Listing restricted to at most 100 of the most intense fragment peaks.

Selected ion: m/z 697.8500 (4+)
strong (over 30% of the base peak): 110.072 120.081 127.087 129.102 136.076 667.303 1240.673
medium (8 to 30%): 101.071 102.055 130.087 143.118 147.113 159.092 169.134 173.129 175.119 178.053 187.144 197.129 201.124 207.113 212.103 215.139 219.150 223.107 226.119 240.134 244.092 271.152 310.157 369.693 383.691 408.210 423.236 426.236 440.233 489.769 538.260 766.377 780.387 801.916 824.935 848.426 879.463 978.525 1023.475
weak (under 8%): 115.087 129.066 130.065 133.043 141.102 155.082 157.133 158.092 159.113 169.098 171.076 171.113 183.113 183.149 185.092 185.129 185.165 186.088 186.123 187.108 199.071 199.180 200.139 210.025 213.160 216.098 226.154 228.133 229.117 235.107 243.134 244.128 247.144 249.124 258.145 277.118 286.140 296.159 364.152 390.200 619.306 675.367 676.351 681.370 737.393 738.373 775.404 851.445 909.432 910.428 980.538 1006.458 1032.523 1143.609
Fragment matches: 102.06 imm. E, 110.07 imm. H, 120.08 imm. F, 158.09 y1-17, 175.12 y1, 244.13 b4-18(2+), 271.15 b2, 310.16 b5(2+), 364.15 DTF internal, 383.69 b6(2+), 390.20 b3-18, 408.21 b3, 423.24 y3, 440.23 b7(2+), 489.77 b8(2+), 538.26 y4, 619.31 b5, 667.30 y5, 766.38 b6, 780.39 y6, 879.46 b7, 909.43 y7, 910.43 y7 13C, 978.53 b8, 1023.48 y8
Likeliest peptide: NRHPNFLVVEKDTTINEIEDTFR selected as M+1
Match confidence: medium, 80%
Competing matches: NRHPNFLVVEKDTTIN(+0.98)EIEDTFR [very low, 10%]
Source protein: V-type proton ATPase subunit F (ATP6V1F, Q16864) | Taxon: Homo sapiens | Observed mass: 2787.371 Da (M+1 peak)

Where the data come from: Taxonomy: Homo sapiens. Conditions of this sample: material: peripheral blood mononuclear cells; treatment: inflammatory stimulation plus dexamethasone; extract: cytoplasmic proteins. Digestion: trypsin. Ions fragmented via HCD.